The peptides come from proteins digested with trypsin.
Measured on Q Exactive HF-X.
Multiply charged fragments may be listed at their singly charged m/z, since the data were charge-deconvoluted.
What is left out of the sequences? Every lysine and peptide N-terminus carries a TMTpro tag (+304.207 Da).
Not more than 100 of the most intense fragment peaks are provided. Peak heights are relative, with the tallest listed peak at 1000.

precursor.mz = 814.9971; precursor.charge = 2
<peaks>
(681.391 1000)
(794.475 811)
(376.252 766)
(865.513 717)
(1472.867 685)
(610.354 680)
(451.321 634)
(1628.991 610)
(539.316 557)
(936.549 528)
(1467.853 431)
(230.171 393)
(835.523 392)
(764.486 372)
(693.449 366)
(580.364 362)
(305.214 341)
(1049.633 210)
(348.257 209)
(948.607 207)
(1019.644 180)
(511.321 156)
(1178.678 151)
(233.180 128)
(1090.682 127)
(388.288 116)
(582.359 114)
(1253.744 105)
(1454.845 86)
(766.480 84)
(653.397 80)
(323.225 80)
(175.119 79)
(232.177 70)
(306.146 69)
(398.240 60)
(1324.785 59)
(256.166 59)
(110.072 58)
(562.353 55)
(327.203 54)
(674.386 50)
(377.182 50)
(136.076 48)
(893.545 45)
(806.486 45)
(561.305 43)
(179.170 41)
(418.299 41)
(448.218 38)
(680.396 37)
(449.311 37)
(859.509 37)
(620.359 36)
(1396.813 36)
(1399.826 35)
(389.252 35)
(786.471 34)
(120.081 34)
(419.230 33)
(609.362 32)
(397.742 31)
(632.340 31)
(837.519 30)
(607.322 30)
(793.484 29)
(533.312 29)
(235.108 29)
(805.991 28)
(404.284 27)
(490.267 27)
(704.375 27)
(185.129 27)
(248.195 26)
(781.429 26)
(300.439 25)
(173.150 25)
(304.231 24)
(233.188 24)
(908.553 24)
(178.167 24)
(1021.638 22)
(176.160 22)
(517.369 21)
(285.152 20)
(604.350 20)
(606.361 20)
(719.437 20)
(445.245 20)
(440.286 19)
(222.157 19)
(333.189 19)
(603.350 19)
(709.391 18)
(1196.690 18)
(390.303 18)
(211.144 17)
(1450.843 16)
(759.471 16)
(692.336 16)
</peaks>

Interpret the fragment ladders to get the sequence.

The precursor m/z of 814.9971 at charge 2+ translates to a neutral mass of 1627.980 Da.

y ions, from the C-terminus, starting at water plus a proton (19.018):
y1 451.321: +432.303 = K(+304.21)
y2 580.364: +129.043 = E
y3 693.449: +113.085 = L/I
y4 764.486: +71.037 = A
y5 835.523: +71.037 = A
y6 948.607: +113.084 = L/I
y7 1019.644: +71.037 = A
y8 1090.682: +71.038 = A
y9 1253.744: +163.062 = Y
From the last y ion to the whole peptide (MH+): 375.24 = A with the terminal +304.21

From the N-terminus, the b series, with one proton (1.007) as its origin:
b1 376.252: +375.245 = A with the terminal +304.21
b2 539.316: +163.064 = Y
b3 610.354: +71.038 = A
b4 681.391: +71.037 = A
b5 794.475: +113.084 = L/I
b6 865.513: +71.038 = A
b7 936.549: +71.036 = A
b8 1049.633: +113.084 = L/I
b9 1178.678: +129.045 = E
The last b ion falls 432.30 short of MH+ minus water, which corresponds to K(+304.21)

The matching sequence is AYAALAALEK, which has a calculated mass of 1627.979 Da. The ladders do not distinguish L from I.

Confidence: very strong
Fragment assignments: 136.076 [imm(Y)], 185.129 [internal AL], 235.108 [internal YA], 256.166 [internal AAL], 305.214 [cleaved tag], 306.146 [internal YAA], 327.203 [internal AALA], 348.257 [a1], 376.252 [b1], 419.230 [internal YAAL], 451.321 [y1], 511.321 [a2], 539.316 [b2], 562.353 [y2-H2O], 580.364 [y2], 582.359 [a3], 610.354 [b3], 653.397 [a4], 681.391 [b4], 693.449 [y3], 764.486 [y4], 766.480 [a5], 794.475 [b5], 805.991 [p-H2O 2+], 806.486 [p-NH3 2+], 835.523 [y5], 837.519 [a6], 865.513 [b6], 908.553 [a7], 936.549 [b7], 948.607 [y6], 1019.644 [y7], 1021.638 [a8], 1049.633 [b8], 1090.682 [y8], 1178.678 [b9], 1253.744 [y9], 1628.991 [p]